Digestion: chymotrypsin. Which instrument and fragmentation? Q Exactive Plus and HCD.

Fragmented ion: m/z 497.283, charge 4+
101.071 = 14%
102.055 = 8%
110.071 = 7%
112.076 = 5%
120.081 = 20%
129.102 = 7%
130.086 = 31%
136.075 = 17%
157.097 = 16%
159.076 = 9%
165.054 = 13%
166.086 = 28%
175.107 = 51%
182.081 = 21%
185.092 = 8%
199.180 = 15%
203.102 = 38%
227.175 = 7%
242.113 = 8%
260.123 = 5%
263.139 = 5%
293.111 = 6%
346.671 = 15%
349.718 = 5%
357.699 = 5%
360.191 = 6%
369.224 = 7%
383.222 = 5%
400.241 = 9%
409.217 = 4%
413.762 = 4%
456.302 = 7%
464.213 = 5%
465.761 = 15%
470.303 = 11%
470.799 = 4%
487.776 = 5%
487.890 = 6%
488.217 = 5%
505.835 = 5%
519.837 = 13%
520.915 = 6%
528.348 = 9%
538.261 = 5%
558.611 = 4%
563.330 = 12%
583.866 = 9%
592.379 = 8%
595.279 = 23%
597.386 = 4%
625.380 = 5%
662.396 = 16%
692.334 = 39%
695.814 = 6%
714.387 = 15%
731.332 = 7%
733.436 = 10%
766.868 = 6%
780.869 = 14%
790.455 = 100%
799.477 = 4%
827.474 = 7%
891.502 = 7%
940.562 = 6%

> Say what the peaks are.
{"y1": 166.09, "y3": 409.22, "y4": 538.26, "y5": 595.28, "y6": 692.33, "y6(2+)": 346.67, "b2": 227.18, "b7(2+)": 413.76, "b8(2+)": 470.30, "b9(2+)": 519.84, "b10(2+)": 583.87, "a2": 199.18, "immonium Q": 101.07, "immonium E": 102.06, "immonium F": 120.08}

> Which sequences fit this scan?
#1 LLEKSRVIVQQPGERSF - 0.99
Likely also present: TTGAVRQIF/2 at m/z 496.78, with b2 203.10, b3 260.12, y4 563.33, y5 662.40, b7 714.39, y6 733.44, y7 790.46, b8 827.47, y8 891.50